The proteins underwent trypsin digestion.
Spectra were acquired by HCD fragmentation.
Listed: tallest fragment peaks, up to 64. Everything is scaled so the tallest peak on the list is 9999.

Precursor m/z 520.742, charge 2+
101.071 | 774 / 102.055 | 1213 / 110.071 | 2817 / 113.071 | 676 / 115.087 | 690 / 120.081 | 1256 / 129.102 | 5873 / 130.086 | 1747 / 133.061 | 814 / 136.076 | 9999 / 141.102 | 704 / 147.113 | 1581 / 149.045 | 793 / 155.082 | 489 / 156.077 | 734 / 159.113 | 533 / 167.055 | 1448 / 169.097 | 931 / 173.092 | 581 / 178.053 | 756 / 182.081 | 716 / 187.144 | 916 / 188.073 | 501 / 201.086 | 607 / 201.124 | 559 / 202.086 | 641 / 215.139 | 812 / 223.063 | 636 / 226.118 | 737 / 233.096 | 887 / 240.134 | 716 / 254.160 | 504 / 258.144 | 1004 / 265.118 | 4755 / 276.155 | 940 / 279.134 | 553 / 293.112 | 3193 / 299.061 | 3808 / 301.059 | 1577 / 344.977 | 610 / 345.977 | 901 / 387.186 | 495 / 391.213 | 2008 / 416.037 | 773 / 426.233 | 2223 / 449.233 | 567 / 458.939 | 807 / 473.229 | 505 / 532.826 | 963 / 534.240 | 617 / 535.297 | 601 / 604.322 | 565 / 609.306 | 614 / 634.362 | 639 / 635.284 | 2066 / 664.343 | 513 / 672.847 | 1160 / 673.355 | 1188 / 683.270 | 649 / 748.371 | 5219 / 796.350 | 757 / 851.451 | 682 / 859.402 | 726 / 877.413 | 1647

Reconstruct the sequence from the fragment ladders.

Given a precursor m/z of 520.742 and a charge of 2+, the neutral mass equals 1039.469 Da.

Here is the y series, read from the C-terminus and starting from water plus a proton (19.018):
y1 147.113: +128.095 = K
y2 276.155: +129.042 = E
y4 534.240: +258.085 = maybe E + E
y5 635.284: +101.044 = T
y6 748.371: +113.087 = L/I
y7 877.413: +129.042 = E
Subtract the last y ion from the whole peptide (MH+): 163.06 = Y

Partial sequence: YELT[258.085]EK. Leu and Ile weigh the same, so both are written L.

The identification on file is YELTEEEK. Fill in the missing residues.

The gap of 258.085 is EE, calculated 258.085.
The peptide's calculated mass is 1039.471 Da.

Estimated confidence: near certain
Peak annotations:
m/z 102.055: immonium E
m/z 129.102: y1-H2O
m/z 130.086: y1-NH3
m/z 136.076: immonium Y
m/z 147.113: y1
m/z 258.144: y2-H2O
m/z 265.118: a2
m/z 276.155: y2
m/z 293.112: b2
m/z 387.186: y3-H2O
m/z 534.240: y4
m/z 635.284: y5
m/z 748.371: y6
m/z 859.402: y7-H2O
m/z 877.413: y7